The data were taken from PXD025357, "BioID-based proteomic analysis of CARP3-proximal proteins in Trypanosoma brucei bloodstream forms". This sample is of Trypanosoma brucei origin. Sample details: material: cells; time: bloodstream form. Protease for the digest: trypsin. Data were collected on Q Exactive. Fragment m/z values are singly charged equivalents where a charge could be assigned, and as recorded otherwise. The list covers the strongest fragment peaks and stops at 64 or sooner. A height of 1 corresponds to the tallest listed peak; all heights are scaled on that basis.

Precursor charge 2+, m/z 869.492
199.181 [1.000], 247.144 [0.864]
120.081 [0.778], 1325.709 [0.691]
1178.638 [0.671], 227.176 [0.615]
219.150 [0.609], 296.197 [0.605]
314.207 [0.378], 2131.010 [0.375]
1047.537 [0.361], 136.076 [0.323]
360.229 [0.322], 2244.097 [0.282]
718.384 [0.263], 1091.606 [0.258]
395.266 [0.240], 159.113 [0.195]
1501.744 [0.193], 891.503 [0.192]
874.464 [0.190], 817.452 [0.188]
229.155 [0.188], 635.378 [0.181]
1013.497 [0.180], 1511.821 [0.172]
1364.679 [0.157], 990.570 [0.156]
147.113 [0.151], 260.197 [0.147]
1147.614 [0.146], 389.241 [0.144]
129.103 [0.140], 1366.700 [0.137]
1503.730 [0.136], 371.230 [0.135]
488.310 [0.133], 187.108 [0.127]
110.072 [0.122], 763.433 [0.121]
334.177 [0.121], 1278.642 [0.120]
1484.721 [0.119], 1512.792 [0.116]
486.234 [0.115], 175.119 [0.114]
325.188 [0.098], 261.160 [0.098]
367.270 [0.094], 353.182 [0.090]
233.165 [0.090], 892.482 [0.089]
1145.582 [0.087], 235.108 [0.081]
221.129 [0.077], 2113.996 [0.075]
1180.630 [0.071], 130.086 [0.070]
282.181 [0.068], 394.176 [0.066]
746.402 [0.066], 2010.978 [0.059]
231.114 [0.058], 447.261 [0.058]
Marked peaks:
147.11  y1
260.20  y2
389.24  y3
488.31  y4
635.38  y5
763.43  y6
891.50  y7
990.57  y8
1091.61  y9
1178.64  y10
1325.71  y11
1511.82  y13
227.18  b2
314.21  b3
129.10  y1-H2O
130.09  y1-NH3
371.23  y3-H2O
746.40  y6-NH3
874.46  y7-NH3
296.20  b3-H2O
395.27  b4-H2O
199.18  a2
159.11  internal SV-CO
187.11  internal SV
219.15  internal VF-CO
235.11  internal FS
247.14  internal VF
334.18  internal SVF
447.26  internal ISVF
120.08  Imm-F
Match: LISVFSTVQQFVELK, probability 0.99
Modifications: none | Matched intensity: 65% | Bond coverage: 13 of 14 | From protein: Dynein heavy chain, putative (Tb03.27F10.490, Q57WX6) | Species: Trypanosoma brucei | Measured neutral mass: 1736.969 Da | Stretches of unproven order: none